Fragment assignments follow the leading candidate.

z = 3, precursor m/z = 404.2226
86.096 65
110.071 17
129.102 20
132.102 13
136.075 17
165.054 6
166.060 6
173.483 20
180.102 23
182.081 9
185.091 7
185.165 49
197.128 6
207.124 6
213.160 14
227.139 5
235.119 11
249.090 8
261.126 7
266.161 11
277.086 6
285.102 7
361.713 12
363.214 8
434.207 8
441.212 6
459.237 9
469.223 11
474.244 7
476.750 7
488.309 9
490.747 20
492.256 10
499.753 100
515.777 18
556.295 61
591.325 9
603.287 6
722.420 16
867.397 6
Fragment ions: 86.10 is imm. L/I; 110.07 is imm. H; 132.10 is y1; 185.17 is a2; 207.12 is int. PH-CO; 213.16 is b2; 235.12 is int. PH; 249.09 is int. M(ox)E-CO; 261.13 is int. IM(ox); 266.16 is int. HK; 277.09 is int. M(ox)E; 361.71 is y6++; 363.21 is int. PHK; 488.31 is y4; 490.75 is b8++; 492.26 is int. EPHK; 499.75 is y8++; 556.30 is y9++; 591.33 is int. PHKEV; 722.42 is y6
Proposed peptide: VIM(ox)EPHKEVL
Confidence: confident
Modified residues: oxidation on M3; Mass error: +2.7 ppm; Share of listed intensity explained: 69%; Protein: Transformation/transcription domain-associated protein (TRRAP, Q9Y4A5); Protein positions: 1277-1286; Species: Homo sapiens; Precursor neutral mass: 1209.646 Da

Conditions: Taxon: Homo sapiens. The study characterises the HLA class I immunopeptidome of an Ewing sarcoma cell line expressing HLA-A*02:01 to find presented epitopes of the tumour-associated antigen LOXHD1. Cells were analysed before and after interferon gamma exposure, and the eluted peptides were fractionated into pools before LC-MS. Experimental condition: run type: fraction series; strain: SK-N-MC expressing HLA-A*02:01; material: cells; health: Ewing sarcoma; treatment: interferon gamma; dose: 100 IU/mL; time: 24 h; extract: HLA class I peptides (bb7.2 immunoprecipitation); fraction: 7. Take into account that no protease digestion was applied to these peptides. How were the spectra acquired? On Orbitrap Fusion, using HCD.